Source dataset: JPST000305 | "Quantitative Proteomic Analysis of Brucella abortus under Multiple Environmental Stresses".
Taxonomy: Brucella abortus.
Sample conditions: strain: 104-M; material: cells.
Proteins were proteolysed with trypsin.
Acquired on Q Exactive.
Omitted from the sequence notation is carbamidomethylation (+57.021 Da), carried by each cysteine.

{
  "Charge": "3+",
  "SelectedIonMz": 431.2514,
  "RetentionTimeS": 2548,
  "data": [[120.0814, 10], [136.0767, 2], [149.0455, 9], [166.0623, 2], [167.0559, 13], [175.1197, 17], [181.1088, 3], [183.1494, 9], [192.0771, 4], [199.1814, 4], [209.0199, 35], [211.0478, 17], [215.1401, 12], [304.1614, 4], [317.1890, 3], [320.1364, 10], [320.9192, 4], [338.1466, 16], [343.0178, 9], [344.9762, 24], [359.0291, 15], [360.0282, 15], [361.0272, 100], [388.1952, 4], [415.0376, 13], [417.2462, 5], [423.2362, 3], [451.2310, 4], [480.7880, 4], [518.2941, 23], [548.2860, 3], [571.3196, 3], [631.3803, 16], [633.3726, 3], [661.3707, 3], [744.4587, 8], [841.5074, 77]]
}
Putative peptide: LEAHPLITIER [almost certain, 99%]
Chemical formula: C58H98N16O17
From protein: Methylenetetrahydrofolate--tRNA-(uracil-5-)-methyltransferase TrmFO (trmFO, Q57DL3)
Location: 115-125
Taxon: Brucella abortus
Peak assignments:
175.1197: y1
215.1401: a2
304.1614: y2
320.1364: int EAH-H2O
338.1466: int EAH
417.2462: y3
423.2362: a4
451.2310: b4
480.7880: y8-H2O^2+
518.2941: y4
548.2860: b5
631.3803: y5
633.3726: a6
661.3707: b6
744.4587: y6
841.5074: y7